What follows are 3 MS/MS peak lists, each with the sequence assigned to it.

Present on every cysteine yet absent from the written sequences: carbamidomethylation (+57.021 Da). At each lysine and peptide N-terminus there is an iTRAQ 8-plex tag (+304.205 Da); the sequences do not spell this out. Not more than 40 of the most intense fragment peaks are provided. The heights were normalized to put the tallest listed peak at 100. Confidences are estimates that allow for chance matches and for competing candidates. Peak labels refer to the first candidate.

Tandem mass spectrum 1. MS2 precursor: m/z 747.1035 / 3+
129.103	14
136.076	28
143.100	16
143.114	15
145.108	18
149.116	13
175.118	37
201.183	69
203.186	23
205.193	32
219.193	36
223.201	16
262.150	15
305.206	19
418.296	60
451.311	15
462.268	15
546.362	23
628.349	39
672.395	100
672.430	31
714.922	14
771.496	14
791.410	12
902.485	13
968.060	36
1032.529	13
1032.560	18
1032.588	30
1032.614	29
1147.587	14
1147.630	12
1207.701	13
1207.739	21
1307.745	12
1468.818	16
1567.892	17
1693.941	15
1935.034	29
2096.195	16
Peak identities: [(175.118, "y1"), (262.150, "y2"), (462.268, "y4"), (672.395, "y6"), (1032.588, "y9"), (1147.630, "y10"), (1693.941, "y13"), (418.296, "b1"), (546.362, "b2"), (1207.739, "b6"), (1468.818, "b8"), (1567.892, "b9")]
Hits:
1. LQGGKDFNVPLSISR (confident, 99%)
Cleavages seen: 9 of 14
Measured neutral mass: 2238.289 Da

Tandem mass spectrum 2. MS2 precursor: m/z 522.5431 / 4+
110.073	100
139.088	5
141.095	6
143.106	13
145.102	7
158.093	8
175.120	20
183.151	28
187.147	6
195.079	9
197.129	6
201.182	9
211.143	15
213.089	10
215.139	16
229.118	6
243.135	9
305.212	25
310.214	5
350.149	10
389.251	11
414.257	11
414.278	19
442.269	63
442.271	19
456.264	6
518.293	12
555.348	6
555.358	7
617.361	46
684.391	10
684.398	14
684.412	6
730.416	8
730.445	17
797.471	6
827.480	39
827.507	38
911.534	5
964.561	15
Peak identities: [(175.120, "y1"), (389.251, "y3"), (518.293, "y4"), (617.361, "y5"), (730.445, "y6"), (827.507, "y7"), (414.257, "y7(2+)"), (964.561, "y8"), (442.271, "b1"), (555.358, "b2"), (684.398, "b3"), (797.471, "b4"), (911.534, "b5"), (456.264, "b5(2+)"), (158.093, "y1-17"), (414.278, "a1"), (183.151, "internal-PI-28"), (197.129, "internal-TL-18"), (211.143, "internal-PI"), (213.089, "internal-PD"), (215.139, "internal-TL"), (229.118, "internal-VE"), (243.135, "internal-LE"), (310.214, "internal-PIV"), (350.149, "internal-PDH"), (110.073, "immonium H"), (305.212, "whole tag")]
Hits:
1. HLEINPDHPIVETLR (confident, 99%)
Cleavages seen: 12 of 14
Measured neutral mass: 2086.143 Da

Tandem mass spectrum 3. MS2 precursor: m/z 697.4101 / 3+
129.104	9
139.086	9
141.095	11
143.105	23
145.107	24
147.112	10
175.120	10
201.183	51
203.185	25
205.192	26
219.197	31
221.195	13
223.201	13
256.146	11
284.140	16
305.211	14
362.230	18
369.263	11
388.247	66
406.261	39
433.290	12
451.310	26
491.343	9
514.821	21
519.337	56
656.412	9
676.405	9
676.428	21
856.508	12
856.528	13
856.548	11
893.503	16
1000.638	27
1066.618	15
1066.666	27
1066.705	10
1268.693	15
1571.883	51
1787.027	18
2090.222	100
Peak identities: [(451.310, "y1"), (676.428, "y3"), (388.247, "y4(2+)"), (1571.883, "y10"), (406.261, "b1"), (519.337, "b2"), (514.821, "y6-18(2+)"), (491.343, "a2"), (305.211, "whole tag")]
Hits:
1. TIPWLEDRVPQK (fairly confident, 90%)
Cleavages seen: 5 of 11
Measured neutral mass: 2089.208 Da

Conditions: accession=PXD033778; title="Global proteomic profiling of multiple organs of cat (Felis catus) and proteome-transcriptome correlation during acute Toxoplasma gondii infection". The sample originates from Felis catus. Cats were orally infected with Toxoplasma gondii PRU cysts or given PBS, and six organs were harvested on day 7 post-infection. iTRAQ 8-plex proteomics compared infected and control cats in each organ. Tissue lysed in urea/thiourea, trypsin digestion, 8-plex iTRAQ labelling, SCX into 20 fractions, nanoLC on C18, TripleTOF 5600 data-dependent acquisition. The sample: time: 7 days post-infection. Cleaved with trypsin. Note that the instrument was TripleTOF 5600.